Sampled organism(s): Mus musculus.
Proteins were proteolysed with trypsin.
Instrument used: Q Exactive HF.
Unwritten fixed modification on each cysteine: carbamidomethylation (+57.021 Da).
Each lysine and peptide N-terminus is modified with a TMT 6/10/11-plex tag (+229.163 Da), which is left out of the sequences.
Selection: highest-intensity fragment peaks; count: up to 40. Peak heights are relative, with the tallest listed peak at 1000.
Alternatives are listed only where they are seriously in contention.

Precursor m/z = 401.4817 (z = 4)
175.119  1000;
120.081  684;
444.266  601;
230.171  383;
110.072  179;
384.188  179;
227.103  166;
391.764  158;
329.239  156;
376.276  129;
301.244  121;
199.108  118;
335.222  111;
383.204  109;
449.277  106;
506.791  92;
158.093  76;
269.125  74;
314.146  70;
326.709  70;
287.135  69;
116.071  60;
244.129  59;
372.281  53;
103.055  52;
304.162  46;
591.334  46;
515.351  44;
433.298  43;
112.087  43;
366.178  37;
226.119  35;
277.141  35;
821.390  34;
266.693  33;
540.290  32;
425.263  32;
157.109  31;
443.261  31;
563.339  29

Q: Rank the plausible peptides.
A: VDFDDIHRK
Chance of being right: 0.99

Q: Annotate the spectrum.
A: 376.28 y1 | 266.69 y2^2+ | 335.22 y3^2+ | 391.76 y4^2+ | 449.28 y5^2+ | 506.79 y6^2+ | 329.24 b1 | 444.27 b2 | 591.33 b3 | 821.39 b5 | 515.35 y2-NH3 | 326.71 y3-NH3^2+ | 301.24 a1 | 563.34 a3 | 366.18 int. DIH | 110.07 imm H | 112.09 imm R-NH3 | 120.08 imm F | 230.17 whole tag

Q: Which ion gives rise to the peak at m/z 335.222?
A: m/z 335.222 is labelled y3^2+, which refers to the last 3 residues (HRK), charge 2+.

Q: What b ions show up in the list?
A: b1, b2, b3 and b5.